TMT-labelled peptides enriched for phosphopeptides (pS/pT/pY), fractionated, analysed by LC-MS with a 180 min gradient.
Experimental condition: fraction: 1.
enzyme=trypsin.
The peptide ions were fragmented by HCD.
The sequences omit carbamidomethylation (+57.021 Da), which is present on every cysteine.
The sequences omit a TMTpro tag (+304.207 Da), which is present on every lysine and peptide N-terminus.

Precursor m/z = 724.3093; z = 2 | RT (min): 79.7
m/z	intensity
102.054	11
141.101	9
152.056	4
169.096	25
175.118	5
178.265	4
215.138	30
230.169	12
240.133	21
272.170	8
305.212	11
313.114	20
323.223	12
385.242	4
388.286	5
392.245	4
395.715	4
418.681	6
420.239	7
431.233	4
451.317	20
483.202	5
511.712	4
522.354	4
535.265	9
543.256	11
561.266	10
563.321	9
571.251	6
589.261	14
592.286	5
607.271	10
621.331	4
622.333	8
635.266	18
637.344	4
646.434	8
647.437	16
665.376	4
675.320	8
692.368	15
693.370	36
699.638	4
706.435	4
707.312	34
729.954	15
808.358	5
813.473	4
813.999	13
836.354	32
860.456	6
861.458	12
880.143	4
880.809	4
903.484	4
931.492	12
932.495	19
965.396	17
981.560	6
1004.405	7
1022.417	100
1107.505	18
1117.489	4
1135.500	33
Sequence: DDGDEEGLLT(+79.97)
Chance of being right: 0.99
Mods: phosphorylation on T10
Chemical formula: C50[13C]7H92N11[15N]2O28P
Monoisotopic mass: 1446.6088 Da
Error: -3.3 ppm
Explained intensity: 46%
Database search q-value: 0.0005
Order not fixed by the main ion series: L9-T10
Assigned peaks:
- y(2), 313.114
- b(1), 420.239
- b(2), 535.265
- b(3), 592.286
- b(4), 707.312
- b(5), 836.354
- b(6), 965.396
- b(7), 1022.417
- b(8), 1135.500
- y(1)-H3PO4, 102.054
- y(2)-H3PO4, 215.138
- y(4)-H3PO4, 385.242
- b(7)-H2O, 1004.405
- b(8)-H2O, 1117.489
- a(1), 392.245
- a(5), 808.358
- a(8), 1107.505
- parent-H3PO4^2, 675.320
- intact tag, 305.212